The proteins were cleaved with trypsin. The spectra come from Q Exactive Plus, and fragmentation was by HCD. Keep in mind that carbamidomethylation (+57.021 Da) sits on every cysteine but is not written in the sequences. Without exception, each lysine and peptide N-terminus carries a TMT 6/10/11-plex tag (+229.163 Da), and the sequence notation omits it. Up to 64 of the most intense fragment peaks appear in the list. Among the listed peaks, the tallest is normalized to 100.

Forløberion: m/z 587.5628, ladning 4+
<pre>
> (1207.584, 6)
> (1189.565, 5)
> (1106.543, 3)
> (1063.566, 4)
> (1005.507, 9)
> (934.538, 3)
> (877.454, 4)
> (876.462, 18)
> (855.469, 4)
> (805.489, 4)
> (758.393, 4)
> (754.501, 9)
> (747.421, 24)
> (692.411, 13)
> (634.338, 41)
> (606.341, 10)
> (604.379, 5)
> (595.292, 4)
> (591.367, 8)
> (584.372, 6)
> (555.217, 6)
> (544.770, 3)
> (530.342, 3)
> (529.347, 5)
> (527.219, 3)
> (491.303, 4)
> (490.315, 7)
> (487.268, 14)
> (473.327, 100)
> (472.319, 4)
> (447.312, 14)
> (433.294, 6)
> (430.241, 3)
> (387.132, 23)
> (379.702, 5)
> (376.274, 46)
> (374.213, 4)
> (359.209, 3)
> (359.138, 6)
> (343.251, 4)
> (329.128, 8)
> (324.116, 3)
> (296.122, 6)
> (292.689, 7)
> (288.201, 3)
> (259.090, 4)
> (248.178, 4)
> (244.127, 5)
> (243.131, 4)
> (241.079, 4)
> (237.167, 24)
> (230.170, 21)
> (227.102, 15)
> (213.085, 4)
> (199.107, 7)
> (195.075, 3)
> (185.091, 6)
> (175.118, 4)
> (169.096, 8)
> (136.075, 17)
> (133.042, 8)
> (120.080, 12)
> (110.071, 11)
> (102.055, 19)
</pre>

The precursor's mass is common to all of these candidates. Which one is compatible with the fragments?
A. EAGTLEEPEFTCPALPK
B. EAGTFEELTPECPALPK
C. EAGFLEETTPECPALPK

The answer is C.

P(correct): 0.99
Fragment annotation: immonium E (102.06), immonium F (120.08), immonium C(cam) (133.04), int(PA) (169.10), int(TP) (199.11), int(PE) (227.10), whole tag (230.17), y2^2 (237.17), int(EE-H2O) (241.08), int(LE) (243.13), int(EE) (259.09), int(CPA) (329.13), b1 (359.21), y1 (376.27), int(PEC) (387.13), y2 (473.33), b3 (487.27), int(PECPA) (555.22), a4 (606.34), b4 (634.34), b5 (747.42), y5 (754.50), b6 (876.46), b7 (1005.51), b8 (1106.54)
Apparently also in the isolation window: TLFTLEELHAK, charge 3, m/z 587.35; its peaks: y2 (447.31), y3 (584.37), b3 (591.37), b4 (692.41), b6 (934.54)